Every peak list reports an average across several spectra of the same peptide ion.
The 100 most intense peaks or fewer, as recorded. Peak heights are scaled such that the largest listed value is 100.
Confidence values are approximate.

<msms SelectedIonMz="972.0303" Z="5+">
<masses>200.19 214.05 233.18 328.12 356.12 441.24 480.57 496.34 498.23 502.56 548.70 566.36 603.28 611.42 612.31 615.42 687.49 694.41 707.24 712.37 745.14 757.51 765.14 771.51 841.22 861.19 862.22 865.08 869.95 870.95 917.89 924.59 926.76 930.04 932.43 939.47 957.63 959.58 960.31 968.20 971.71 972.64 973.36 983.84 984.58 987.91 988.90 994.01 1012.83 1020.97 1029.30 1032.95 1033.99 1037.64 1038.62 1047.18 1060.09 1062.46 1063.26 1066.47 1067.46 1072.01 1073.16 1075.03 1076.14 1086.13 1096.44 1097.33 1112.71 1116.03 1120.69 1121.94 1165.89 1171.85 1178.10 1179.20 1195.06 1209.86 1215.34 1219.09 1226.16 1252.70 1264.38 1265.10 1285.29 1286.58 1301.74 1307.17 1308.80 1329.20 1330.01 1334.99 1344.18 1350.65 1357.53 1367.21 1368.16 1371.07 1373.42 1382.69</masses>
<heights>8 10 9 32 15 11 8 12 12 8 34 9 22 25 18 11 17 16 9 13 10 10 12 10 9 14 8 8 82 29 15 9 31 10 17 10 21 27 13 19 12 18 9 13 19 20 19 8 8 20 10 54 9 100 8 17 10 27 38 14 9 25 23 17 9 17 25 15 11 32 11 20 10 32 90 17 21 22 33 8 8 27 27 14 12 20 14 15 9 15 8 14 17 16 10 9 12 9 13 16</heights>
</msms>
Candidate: AQQLGITPEQMIGEM[Oxidation]SQEHQTDFAGFNISYDNYHSTHSEENR
Confidence: low, 55%
Competing matches: AQQLGITPEQM[Oxidation]IGEMSQEHQTDFAGFNISYDNYHSTHSEENR (low, 40%)
The peaks do not settle the modification site.
Organism: Escherichia coli
Labelled peaks under the best match: 200.19 = b2, 328.12 = b3, 441.24 = b4, 498.23 = b5, 548.70 = y9++, 611.42 = b6, 687.49 = y11++, 694.41 = b7-H2O, 712.37 = b7, 771.51 = y6, 869.95 = y14++, 926.76 = y15++, 959.58 = y8, 1063.26 = b19++, 1066.47 = b10, 1067.46 = b10 iso1, 1096.44 = y9, 1097.33 = y9 iso1, 1308.80 = b23++

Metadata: The sample originates from Escherichia coli. Fragmentation mode: HCD. Low-resolution MS/MS; allow 0.5 m/z on fragment masses.